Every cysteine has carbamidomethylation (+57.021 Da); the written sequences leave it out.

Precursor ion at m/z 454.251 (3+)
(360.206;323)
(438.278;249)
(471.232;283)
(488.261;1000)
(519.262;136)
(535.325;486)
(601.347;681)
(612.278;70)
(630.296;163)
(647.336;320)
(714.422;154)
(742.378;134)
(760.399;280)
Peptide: NKFEQLLQQGR (probable, 90%)
PTMs: none
Chemical formula: C59H97N19O18
Share of listed intensity explained: 74%
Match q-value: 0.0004
Order taken from the database: N1-E4, Q9-R11
Ions assigned:
360.206	y3
488.261	y4
601.347	y5
714.422	y6
519.262	b4
760.399	b6
471.232	y4-NH3
630.296	b5-NH3
742.378	b6-H2O

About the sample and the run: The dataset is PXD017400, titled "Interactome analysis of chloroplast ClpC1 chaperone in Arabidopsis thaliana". The sample derives from Arabidopsis thaliana. Sample conditions: material: rosette leaf, StrepTactin affinity eluate. Digestion: trypsin. Instrument for these spectra: Q Exactive.